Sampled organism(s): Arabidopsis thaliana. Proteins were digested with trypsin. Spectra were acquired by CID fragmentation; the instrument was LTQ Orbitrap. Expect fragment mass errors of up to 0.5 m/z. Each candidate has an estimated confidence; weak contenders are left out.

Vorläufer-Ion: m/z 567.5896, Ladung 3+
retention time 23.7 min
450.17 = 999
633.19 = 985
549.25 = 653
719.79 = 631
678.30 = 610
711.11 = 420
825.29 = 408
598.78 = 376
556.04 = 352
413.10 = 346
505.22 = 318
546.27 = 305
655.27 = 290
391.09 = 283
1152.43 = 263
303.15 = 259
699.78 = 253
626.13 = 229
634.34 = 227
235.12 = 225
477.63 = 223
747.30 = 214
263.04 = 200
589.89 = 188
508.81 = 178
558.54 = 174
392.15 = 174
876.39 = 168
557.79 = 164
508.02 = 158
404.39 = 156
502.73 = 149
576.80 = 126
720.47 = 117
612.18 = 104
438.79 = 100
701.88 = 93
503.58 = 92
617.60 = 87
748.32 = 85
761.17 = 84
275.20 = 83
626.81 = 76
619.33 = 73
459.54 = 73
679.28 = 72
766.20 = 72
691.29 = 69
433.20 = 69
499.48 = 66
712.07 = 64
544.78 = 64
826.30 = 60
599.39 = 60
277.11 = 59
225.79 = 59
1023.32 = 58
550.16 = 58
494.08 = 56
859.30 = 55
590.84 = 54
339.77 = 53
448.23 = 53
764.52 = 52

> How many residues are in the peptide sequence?
Peptide length = 13 residues.

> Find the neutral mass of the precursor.
1699.747 Da, found by subtracting 1.00728 from the m/z and multiplying the difference by 3.

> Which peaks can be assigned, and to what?
303.15 = y(2); 450.17 = y(3); 225.79 = y(3) 2+; 549.25 = y(4); 275.20 = y(4) 2+; 678.30 = y(5); 339.77 = y(5) 2+; 825.29 = y(6); 413.10 = y(6) 2+; 477.63 = y(7) 2+; 598.78 = y(9) 2+; 655.27 = y(10) 2+; 719.79 = y(11) 2+; 263.04 = b(2); 505.22 = b(4); 633.19 = b(5); 747.30 = b(6); 876.39 = b(7); 438.79 = b(7) 2+; 1023.32 = b(8); 1152.43 = b(9); 576.80 = b(9) 2+; 626.13 = b(10) 2+; 699.78 = b(11) 2+; 433.20 = y(3)-NH3; 589.89 = y(9)-H2O 2+; 859.30 = b(7)-NH3; 235.12 = a(2); 550.16 = y(4) iso1; 634.34 = b(5) iso1; 679.28 = y(5) iso1; 748.32 = b(6) iso1; 826.30 = y(6) iso1

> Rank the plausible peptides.
YVELQNEM[Oxidation]EVM[Oxidation]QR 0.99

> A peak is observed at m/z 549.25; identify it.
m/z 549.25 is due to y(4), that is, the last 4 residues (VMQR), charge 1+.

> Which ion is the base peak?
It is y(3) at m/z 450.17: the last 3 residues (MQR), charge 1+.

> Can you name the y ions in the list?
y2, y3, y4, y5, y6, y7, y9, y10 and y11.